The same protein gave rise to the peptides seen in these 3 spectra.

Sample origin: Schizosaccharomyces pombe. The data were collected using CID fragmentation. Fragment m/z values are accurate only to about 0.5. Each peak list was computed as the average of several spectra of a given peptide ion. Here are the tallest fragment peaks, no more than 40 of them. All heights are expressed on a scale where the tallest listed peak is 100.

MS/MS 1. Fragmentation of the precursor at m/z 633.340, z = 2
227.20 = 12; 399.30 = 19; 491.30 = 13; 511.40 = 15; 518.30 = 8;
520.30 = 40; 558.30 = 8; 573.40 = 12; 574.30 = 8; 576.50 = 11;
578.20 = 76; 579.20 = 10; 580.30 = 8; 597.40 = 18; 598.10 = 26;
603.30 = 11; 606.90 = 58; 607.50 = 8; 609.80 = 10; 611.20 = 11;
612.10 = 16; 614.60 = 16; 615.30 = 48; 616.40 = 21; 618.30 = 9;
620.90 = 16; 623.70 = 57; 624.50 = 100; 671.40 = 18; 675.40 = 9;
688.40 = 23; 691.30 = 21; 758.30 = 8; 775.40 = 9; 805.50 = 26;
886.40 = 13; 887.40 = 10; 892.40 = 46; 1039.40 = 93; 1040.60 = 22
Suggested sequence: LLFSNISENTK (prob. 99%)
What each peak is:
- b2, 227.20
- y4, 491.30
- y9^2+, 520.30
- b5-NH3, 558.30
- y5, 578.20
- y5 isotope, 579.20
- prec-H2O^2+, 624.50
- b6-NH3, 671.40
- b6, 688.40
- y6, 691.30
- b7-NH3, 758.30
- b7, 775.40
- y7, 805.50
- b8-H2O, 886.40
- y8, 892.40
- y9, 1039.40
- y9 isotope, 1040.60

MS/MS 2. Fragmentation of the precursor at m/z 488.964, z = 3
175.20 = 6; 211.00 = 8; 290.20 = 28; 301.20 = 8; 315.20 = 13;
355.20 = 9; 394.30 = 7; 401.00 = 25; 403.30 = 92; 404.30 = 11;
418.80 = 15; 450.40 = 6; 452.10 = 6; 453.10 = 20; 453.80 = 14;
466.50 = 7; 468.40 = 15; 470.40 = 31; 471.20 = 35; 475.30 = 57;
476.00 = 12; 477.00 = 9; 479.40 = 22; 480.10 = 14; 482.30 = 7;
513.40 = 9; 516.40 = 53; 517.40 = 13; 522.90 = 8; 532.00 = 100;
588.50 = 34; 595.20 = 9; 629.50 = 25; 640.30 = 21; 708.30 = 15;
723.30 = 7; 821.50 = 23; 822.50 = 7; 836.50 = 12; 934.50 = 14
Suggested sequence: KPDTAPILLLLDR (prob. 99%)
What each peak is:
- y1, 175.20
- y2, 290.20
- y5^2+, 315.20
- y3, 403.30
- y3 isotope, 404.30
- b8^2+, 418.80
- b9-H2O^2+, 466.50
- b9^2+, 475.30
- b5, 513.40
- y4, 516.40
- y4 isotope, 517.40
- b10-H2O^2+, 522.90
- b10^2+, 532.00
- b11^2+, 588.50
- y5, 629.50
- b8, 836.50

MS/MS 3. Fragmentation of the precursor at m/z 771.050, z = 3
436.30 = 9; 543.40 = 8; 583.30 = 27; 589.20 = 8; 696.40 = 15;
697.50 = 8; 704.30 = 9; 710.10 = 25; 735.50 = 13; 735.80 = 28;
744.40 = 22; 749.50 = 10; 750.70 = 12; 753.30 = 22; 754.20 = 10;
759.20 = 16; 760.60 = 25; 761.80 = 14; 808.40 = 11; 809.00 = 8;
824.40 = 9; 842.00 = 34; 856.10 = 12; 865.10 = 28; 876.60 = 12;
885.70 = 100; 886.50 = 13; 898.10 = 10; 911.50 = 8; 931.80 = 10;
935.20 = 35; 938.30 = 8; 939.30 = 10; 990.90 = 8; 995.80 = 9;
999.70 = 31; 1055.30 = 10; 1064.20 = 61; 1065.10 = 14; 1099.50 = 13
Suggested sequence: LAEEVSYTIQHESQLFNFR (prob. 99%)
What each peak is:
- y3, 436.30
- y4, 583.30
- y9^2+, 589.20
- y5, 696.40
- y5 isotope, 697.50
- y11^2+, 710.10
- b13-H2O^2+, 735.50
- b13^2+, 744.40
- y12^2+, 760.60
- b14^2+, 808.40
- y6, 824.40
- y13^2+, 842.00
- b15-H2O^2+, 856.10
- b15^2+, 865.10
- y14^2+, 885.70
- y7, 911.50
- y15^2+, 935.20
- b17^2+, 995.80
- y16^2+, 999.70
- y17^2+, 1064.20
- y18^2+, 1099.50

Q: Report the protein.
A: Vacuolar protein sorting-associated protein 45 (vps45, Q09805).

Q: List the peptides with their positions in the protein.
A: LAEEVSYTIQHESQLFNFR (187-205), KPDTAPILLLLDR (206-218), LLFSNISENTK (373-383).

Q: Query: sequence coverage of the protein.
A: Out of 558 residues, 43; that is 8%.